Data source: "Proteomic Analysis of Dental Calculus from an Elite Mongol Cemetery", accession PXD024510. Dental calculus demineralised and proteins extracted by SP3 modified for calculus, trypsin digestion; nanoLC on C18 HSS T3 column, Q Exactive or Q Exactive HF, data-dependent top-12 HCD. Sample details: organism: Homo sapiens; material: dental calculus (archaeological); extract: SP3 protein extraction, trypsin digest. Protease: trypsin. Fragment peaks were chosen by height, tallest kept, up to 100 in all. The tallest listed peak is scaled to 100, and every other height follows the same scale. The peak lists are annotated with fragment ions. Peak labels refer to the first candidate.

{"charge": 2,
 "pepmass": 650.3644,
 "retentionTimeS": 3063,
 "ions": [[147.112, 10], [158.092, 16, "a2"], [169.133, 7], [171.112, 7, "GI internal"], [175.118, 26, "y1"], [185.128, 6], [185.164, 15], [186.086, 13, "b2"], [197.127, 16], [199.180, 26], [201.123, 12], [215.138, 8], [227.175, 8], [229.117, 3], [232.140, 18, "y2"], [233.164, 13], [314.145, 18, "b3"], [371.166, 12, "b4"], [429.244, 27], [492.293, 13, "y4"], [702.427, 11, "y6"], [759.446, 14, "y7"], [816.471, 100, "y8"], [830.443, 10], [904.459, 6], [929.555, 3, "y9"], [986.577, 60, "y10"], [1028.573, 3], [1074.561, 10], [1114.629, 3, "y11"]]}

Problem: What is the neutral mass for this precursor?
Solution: The m/z less the proton mass (1.00728), all multiplied by 2, is 1298.714 Da.

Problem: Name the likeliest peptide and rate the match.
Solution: NAQGIGGPIFIGR, 0.99

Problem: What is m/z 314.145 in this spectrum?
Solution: The ion b3 accounts for m/z 314.145: the first 3 residues (NAQ), charge 1+.

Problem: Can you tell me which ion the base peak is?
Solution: Ion: y8. m/z: 816.471. Corresponds to the last 8 residues (GGPIFIGR), charge 1+.